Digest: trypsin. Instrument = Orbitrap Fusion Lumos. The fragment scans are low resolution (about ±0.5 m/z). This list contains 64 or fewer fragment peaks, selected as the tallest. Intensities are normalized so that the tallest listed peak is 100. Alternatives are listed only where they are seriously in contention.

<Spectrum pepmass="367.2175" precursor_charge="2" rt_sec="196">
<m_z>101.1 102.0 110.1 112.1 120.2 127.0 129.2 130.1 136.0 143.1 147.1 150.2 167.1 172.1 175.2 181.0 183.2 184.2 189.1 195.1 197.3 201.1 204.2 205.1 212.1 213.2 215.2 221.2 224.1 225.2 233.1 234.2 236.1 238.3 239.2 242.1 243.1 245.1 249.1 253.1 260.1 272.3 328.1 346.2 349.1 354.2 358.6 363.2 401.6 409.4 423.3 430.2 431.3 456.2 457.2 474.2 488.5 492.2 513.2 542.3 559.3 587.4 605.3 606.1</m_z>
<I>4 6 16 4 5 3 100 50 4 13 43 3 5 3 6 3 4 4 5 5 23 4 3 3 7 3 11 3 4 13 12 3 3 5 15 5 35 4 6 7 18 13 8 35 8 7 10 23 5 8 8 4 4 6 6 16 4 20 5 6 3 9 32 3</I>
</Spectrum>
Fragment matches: y1 +K at 147.1; b2 +TL at 215.2; b3 +M at 346.2; b5 +GA at 474.2; b6 +L at 587.4; y1-H2O at 129.2; y2-NH3 at 243.1; b2-H2O at 197.3; b3-H2O at 328.1; b5-H2O at 456.2; y2 or y5++ at 260.1
Top candidate: TLMGALK
ID confidence: tentative